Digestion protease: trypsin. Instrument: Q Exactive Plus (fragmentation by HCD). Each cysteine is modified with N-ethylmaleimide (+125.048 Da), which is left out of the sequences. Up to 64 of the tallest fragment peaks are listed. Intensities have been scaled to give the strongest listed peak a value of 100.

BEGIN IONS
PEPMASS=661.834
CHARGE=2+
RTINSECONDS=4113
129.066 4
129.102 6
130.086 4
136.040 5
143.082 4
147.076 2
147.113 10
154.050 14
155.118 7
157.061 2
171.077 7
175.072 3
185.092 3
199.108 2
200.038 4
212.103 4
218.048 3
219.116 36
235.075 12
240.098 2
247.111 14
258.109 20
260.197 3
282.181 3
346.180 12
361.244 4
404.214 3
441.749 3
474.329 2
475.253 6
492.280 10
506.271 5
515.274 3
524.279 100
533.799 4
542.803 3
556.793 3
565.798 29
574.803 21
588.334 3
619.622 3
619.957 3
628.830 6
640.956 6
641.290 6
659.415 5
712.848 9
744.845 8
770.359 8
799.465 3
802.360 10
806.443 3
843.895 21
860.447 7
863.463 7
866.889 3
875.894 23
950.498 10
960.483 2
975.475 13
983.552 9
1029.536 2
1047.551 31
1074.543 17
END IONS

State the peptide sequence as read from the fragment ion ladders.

The 2+ precursor at m/z 661.834 corresponds to a neutral mass of 1321.653 Da.

y ions read from the C-terminal end; the starting point is water plus a proton (19.018):
y1 147.113: +128.095 = K
y2 260.197: +113.084 = L/I
y3 361.244: +101.047 = T
y4 474.329: +113.085 = L/I
y6 659.415: +185.086 = possibly A + N, or G + Q
y7 806.443: +147.028 = M(+15.99)
y8 863.463: +57.020 = G
y9 950.498: +87.035 = S
y10 1047.551: +97.053 = P
How far from the last y ion to MH+? 275.11 = possibly F + Q, or M(+15.99) + Q

So far the sequence reads (275.11 Da)PSGM[+15.9949](185.086 Da)LTLK, with masses in place of the unread parts. L is written for L/I.

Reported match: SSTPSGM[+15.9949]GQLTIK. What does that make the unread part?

275.11 = SST (calculated 275.112)
185.086 = GQ (calculated 185.080)
Whole peptide: calculated 1321.655 Da, measured 1321.653.

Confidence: 99%
What each peak is:
129.102  y1-H2O
130.086  y1-NH3
147.076  a2
147.113  y1
157.061  b2-H2O
175.072  b2
185.092  internal PS
199.108  internal TP
258.109  b3-H2O
260.197  y2
361.244  y3
474.329  y4
492.280  y10-CH4SO++
515.274  y10-H2O++
524.279  y10++
542.803  y11-CH4SO++
565.798  y11-H2O++
574.803  y11++
659.415  y6
799.465  y8-CH4SO
806.443  y7
863.463  y8
950.498  y9
983.552  y10-CH4SO
1029.536  y10-H2O
1047.551  y10
Likely interfering peptide: M[+15.9949]VVDSNALAQEK, charge 2, m/z 660.83; its peaks: b2 247.111, b3 346.180, y3 404.214, y4 475.253, y5 588.334, y8 860.447, y9 975.475, y10 1074.543